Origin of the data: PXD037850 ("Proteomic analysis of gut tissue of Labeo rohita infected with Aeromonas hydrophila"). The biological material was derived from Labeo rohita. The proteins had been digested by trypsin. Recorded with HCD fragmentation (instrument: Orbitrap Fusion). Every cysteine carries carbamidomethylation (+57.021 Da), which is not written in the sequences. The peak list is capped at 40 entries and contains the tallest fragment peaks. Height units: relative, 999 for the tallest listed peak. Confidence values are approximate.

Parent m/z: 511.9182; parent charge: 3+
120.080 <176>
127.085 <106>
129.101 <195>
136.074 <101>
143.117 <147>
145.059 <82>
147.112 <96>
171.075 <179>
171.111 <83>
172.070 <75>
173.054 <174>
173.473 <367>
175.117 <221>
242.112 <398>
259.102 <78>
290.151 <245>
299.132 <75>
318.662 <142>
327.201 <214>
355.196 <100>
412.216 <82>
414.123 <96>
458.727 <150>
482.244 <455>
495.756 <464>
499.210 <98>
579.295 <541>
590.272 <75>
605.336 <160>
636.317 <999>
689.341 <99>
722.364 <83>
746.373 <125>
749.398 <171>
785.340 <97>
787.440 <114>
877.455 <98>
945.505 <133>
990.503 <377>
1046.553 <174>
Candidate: DGSNGIP(+15.99)GAIGPP(+15.99)GHR, 0.75
Neutral mass: 1532.733 Da
Fragment annotation: 143.117 (int(GI-CO)) | 145.059 (a2) | 171.075 (int(P(+15.99)G)) | 171.111 (int(GI)) | 172.070 (int(NG)) | 173.054 (b2) | 175.117 (y1) | 242.112 (int(P(+15.99)GA)) | 259.102 (int(GSN)) | 290.151 (y5++) | 318.662 (y6++) | 355.196 (int(IP(+15.99)GA)) | 412.216 (int(P(+15.99)GAIG)) | 414.123 (b5-NH3) | 482.244 (y4) | 495.756 (y10++) | 579.295 (y5) | 636.317 (y6) | 749.398 (y7) | 785.340 (b9) | 877.455 (y9) | 990.503 (y10)